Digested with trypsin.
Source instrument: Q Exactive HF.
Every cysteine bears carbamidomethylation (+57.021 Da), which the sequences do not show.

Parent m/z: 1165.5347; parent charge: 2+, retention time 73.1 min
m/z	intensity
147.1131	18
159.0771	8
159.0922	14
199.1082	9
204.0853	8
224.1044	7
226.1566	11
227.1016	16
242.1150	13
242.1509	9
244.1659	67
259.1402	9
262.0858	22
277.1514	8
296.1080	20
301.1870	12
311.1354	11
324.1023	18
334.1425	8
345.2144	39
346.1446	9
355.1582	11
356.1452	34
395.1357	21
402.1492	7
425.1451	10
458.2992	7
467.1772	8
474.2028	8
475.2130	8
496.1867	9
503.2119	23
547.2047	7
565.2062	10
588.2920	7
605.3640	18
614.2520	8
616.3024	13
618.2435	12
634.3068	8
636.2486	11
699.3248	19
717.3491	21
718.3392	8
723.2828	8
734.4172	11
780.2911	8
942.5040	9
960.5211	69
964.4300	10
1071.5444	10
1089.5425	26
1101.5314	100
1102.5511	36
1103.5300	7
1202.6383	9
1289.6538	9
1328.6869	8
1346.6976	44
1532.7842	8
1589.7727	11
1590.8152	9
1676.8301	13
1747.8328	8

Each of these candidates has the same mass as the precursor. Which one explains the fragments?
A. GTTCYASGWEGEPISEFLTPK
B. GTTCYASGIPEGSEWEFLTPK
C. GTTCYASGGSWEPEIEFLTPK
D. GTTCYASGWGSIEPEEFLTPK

GTTCYASGWGSIEPEEFLTPK, candidate D. In terms of matched b and y ions, the counts are 12 for A, 11 for B, 12 for C and 16 for D.

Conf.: very high
Explained peaks:
ion	m/z
y1	147.1131
y2	244.1659
y3	345.2144
y4	458.2992
y5	605.3640
y6	734.4172
y8	960.5211
y9	1089.5425
y10	1202.6383
y11	1289.6538
y12	1346.6976
y13	1532.7842
y14	1589.7727
y15	1676.8301
y16	1747.8328
b2	159.0771
y2-18	226.1566
y8-18	942.5040
y9-18	1071.5444
y12-18	1328.6869
b3-18	242.1150
b4-18	402.1492
b5-18	565.2062
b6-18	636.2486
b7-18	723.2828
b8-18	780.2911
int. TP	199.1082
int. EP	227.1016
int. TC	262.0858
int. CY-28	296.1080
int. CY	324.1023
int. EPE	356.1452
int. TCYA	496.1867
int. PEEF	503.2119
int. PEEFL	616.3024
int. PEEFLT	717.3491
imm(W)	159.0922